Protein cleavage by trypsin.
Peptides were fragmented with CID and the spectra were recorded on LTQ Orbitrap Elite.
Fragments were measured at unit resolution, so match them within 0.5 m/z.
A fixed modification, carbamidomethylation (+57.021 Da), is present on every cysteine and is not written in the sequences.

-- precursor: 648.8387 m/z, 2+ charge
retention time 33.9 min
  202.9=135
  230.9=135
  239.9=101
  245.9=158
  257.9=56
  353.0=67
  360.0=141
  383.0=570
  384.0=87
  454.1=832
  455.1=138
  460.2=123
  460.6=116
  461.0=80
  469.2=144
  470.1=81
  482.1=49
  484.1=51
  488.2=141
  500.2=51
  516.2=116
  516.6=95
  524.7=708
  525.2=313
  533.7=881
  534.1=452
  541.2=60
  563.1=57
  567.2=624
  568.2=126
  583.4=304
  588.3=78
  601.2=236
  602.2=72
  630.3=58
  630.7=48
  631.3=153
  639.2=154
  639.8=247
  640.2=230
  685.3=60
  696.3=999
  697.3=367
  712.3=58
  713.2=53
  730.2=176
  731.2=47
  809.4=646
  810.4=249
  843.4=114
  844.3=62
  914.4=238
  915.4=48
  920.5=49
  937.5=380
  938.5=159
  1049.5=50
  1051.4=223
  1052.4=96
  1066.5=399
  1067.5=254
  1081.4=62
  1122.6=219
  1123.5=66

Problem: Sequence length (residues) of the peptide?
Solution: 11 residues in total.

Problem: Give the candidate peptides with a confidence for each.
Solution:
* MVEQLELAHAR (confident)

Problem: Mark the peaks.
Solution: 696.3 is y6 | 533.7 is y9^2+ | 454.1 is y4 | 809.4 is y7 | 567.2 is y5 | 383.0 is y3 | 1066.5 is y9 | 937.5 is y8 | 697.3 is y6 iso1 | 583.4 is y10^2+ | 1067.5 is y9 iso1 | 810.4 is y7 iso1 | 639.8 is p-18^2+ | 914.4 is b8 | 601.2 is b5 | 1051.4 is b9 | 1122.6 is b10 | 730.2 is b6 | 938.5 is y8 iso1 | 245.9 is y2 | 469.2 is y8^2+ | 360.0 is b3 | 488.2 is b4 | 455.1 is y4 iso1 | 202.9 is a2 | 568.2 is y5 iso1 | 460.2 is a4 | 843.4 is b7 | 1052.4 is b9 iso1 | 384.0 is y3 iso1 | 602.2 is b5 iso1 | 1123.5 is b10 iso1 | 844.3 is b7 iso1 | 712.3 is b6-18 | 1049.5 is y9-17 | 920.5 is y8-17 | 915.4 is b8 iso1 | 731.2 is b6 iso1

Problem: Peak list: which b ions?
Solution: b3, b4, b5, b6, b7, b8, b9 and b10.